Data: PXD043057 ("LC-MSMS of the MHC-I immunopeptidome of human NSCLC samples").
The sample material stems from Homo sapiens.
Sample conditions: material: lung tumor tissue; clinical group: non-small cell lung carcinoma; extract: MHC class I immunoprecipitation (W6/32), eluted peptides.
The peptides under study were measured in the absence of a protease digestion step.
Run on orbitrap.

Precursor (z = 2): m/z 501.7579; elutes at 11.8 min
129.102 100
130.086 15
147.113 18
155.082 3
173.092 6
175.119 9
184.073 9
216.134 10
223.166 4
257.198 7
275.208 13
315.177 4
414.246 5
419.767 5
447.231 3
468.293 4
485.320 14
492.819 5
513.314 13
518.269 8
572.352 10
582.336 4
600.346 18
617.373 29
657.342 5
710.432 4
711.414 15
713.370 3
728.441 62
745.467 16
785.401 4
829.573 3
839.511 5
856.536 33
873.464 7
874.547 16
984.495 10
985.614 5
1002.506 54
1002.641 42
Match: EAQRANASR (fairly high, 90%)
Chemical formula: C38H67N17O15
Calculated mass: 1001.5003 Da
Mass error: +1.0 ppm
Explained intensity: 17%
Backbone bonds with an ion: 4 of 8
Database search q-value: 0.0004
Protein match: Myosin-9 (MYH9, P35579)
Organism: Homo sapiens
Residues whose order the peaks leave open: A2-R4, N6-S8
Fragment annotation: 175.119 y1 +R, 447.231 y4 +NAS, 518.269 y5 +A, 873.464 y8 +AQR, 315.177 y3-H2O, 657.342 y6-NH3, 785.401 y7-NH3, 173.092 a2, 1002.506 p
Another precursor seems to contribute: RTVGVSKKK (2+, m/z 501.82): 147.113 y1, 275.208 y2, 414.246 b4, 513.314 b5, 600.346 b6, 728.441 b7, 856.536 b8